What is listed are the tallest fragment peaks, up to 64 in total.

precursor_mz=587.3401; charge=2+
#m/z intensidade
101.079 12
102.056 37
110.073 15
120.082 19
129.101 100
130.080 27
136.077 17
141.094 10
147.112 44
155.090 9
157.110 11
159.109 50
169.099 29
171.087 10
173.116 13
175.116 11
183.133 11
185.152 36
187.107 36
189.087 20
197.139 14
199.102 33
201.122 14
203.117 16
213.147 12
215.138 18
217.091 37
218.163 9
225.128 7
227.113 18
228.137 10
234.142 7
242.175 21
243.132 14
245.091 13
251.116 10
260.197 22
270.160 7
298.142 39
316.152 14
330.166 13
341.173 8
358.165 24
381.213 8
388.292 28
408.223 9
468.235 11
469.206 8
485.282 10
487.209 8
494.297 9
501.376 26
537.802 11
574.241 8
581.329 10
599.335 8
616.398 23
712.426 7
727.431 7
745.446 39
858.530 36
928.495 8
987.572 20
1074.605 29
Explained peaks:
- 147.11: y1
- 260.20: y2
- 388.29: y3
- 501.38: y4
- 616.40: y5
- 745.45: y6
- 858.53: y7
- 987.57: y8
- 1074.61: y9
- 537.80: y9^2
- 187.11: b2
- 316.15: b3
- 129.10: y1-H2O
- 727.43: y6-H2O
- 485.28: y8-H2O^2
- 169.10: b2-H2O
- 298.14: b3-H2O
- 330.17: int. SEL
- 102.06: imm(E)
Leading candidate: VSELEDIKLK [confident]
Modifications: none
Theoretical neutral mass: 1172.6653 Da
Explained intensity: 46%
Bond coverage: 9 of 9
Source protein: WIT1/2 N-terminal helical bundle domain-containing protein (KY290_032747, A0ABQ7UEK9)
Stretches of unproven order: none

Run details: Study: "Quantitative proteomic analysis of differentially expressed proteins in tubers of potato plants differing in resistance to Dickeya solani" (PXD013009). Biological source: Solanum tuberosum. Cleavage enzyme: trypsin. Acquired on Q Exactive.